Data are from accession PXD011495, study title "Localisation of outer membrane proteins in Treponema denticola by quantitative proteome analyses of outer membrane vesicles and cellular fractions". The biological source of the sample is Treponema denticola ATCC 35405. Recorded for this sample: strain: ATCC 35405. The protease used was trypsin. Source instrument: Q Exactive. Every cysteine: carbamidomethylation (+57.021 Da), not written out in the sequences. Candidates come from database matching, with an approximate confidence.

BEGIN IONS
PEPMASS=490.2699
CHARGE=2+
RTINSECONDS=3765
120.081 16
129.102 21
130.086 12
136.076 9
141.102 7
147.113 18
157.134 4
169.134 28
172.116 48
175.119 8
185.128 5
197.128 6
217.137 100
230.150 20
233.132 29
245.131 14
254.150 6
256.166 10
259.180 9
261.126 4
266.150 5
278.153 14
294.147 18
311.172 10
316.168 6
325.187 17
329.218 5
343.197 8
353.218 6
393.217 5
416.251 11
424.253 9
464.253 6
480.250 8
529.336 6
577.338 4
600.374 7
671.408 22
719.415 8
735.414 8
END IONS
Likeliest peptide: MIAALSVM(ox)K (more likely than not); M(ox)IAALSVMK (less likely)
These differ only in where the modification sits.
From protein: Glycine reductase complex protein GrdC (grdC, Q73R51) | Species: Treponema denticola | Observed mass: 978.525 Da
Peak identities, taking the likeliest candidate:
- 147.113: y1
- 294.147: y2
- 393.217: y3
- 480.250: y4
- 735.414: y7
- 245.131: b2
- 316.168: b3
- 129.102: y1-H2O
- 130.086: y1-NH3
- 230.150: y2-CH4SO
- 329.218: y3-CH4SO
- 416.251: y4-CH4SO
- 529.336: y5-CH4SO
- 600.374: y6-CH4SO
- 671.408: y7-CH4SO
- 217.137: a2
- 256.166: IAA internal
- 343.197: AALS internal